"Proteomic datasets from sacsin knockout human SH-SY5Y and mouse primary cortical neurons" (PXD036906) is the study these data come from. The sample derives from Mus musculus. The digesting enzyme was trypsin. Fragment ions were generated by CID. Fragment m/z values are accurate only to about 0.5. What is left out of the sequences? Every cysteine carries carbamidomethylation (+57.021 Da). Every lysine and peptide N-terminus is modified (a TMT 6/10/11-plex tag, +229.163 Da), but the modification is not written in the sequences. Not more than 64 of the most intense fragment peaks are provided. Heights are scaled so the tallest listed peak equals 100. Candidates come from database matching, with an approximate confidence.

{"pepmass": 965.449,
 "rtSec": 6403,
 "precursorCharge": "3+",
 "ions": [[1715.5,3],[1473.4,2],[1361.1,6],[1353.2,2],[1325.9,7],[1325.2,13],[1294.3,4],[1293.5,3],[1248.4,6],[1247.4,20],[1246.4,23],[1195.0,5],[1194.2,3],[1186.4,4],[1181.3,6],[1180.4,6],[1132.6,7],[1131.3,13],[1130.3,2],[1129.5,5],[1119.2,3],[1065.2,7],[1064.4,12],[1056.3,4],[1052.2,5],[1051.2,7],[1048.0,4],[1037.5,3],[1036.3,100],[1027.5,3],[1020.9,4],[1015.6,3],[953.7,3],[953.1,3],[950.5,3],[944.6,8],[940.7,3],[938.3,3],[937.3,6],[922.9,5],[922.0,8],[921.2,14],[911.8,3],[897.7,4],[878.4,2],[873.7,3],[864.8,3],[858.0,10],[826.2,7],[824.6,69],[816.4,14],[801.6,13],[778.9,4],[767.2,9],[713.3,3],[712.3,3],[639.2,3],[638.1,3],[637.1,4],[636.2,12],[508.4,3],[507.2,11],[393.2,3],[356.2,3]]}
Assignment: FFNYCGLDPEELENLGMENFAR
Assignment confidence: secure
Modified residues: only the fixed ones | Elemental formula: C126[13C]4H189N30[15N]O40S2 | Monoisotopic mass: 2893.3254 Da | Explained intensity: 64% | Cleavages seen: 11 of 21 | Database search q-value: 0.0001 | From protein: Protein FAM110B (Fam110b, Q8C739) | Protein positions: 273-294 | Residues the ladder does not order: F1-L7, P9-E11, E13-N14, A21-R22
Fragment matches: 393.2 = y3 | 507.2 = y4 | 636.2 = y5 | 767.2 = y6 | 937.3 = y8 | 1180.4 = y10 | 1293.5 = y11 | 1131.3 = b7 | 1246.4 = b8 | 801.6 = b11++ | 858.0 = b12++ | 1036.3 = b15++ | 1064.4 = b16++ | 1325.2 = b20++ | 816.4 = y14-NH3++ or y14-H2O++ | 824.6 = y14++ or y7 | 508.4 = y4 isotope | 637.1 = y5 isotope | 938.3 = y8 isotope | 1247.4 = b8 isotope